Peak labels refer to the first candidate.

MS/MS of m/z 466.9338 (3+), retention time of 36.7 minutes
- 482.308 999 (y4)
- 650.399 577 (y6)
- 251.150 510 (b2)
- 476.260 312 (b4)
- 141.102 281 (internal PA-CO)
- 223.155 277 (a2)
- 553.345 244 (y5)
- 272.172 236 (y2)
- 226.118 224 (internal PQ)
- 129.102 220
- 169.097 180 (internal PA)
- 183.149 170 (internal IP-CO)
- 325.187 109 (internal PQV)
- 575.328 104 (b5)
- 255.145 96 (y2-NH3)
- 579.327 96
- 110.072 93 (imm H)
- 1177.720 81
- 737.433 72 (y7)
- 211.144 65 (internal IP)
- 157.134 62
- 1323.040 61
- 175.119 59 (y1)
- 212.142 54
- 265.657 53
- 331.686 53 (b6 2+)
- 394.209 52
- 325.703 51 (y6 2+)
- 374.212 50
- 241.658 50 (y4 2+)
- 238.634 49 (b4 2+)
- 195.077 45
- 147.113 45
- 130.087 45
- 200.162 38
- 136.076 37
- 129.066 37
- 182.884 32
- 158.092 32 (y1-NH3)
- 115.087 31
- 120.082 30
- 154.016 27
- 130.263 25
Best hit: HIPQVSSPAPLPR
P(correct): 0.99
Mods: none
Formula: C63H103N19O17
Calculated mass: 1397.7779 Da
Precursor mass error: +1.2 ppm
Backbone bonds with an ion: 9 of 12
Protein match: AT-rich interactive domain-containing protein 1A (ARID1A, O14497)
Residues: 1581-1593
Protein's organism: Homo sapiens
Measured neutral mass: 1397.780 Da
Stretches of unproven order: H1-I2, P3-Q4, P10-L11

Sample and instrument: The sample was taken from Homo sapiens. MS2 fragmentation method: HCD.